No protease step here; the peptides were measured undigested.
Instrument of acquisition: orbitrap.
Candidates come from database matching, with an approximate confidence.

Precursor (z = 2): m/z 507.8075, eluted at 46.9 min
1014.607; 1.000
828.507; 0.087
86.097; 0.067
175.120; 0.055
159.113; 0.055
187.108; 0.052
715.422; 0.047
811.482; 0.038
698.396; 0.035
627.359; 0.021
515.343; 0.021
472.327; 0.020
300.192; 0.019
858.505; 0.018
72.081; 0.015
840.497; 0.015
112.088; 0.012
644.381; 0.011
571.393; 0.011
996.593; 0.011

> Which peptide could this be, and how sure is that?
SVIAEIARR (firm, 99%)

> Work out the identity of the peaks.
{"y1+": 175.120, "y4+": 515.343, "y5+": 644.381, "y6+": 715.422, "y7+": 828.507, "b2+": 187.108, "b3+": 300.192, "b8+": 840.497, "y5-NH3+": 627.359, "y6-NH3+": 698.396, "y7-NH3+": 811.482, "a2+": 159.113, "p+": 1014.607, "imm V": 72.081, "imm L/I": 86.097, "imm R-NH3": 112.088}

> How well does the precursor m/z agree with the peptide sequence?
The theoretical value, m/z 507.8064, yields a relative error of +2.2 ppm.

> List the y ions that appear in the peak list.
y1, y4, y5, y6 and y7.

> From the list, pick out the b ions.
b2, b3 and b8.

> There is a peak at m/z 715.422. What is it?
At m/z 715.422 the ion is y6+, which denotes the last 6 residues (AEIARR), charge 1+.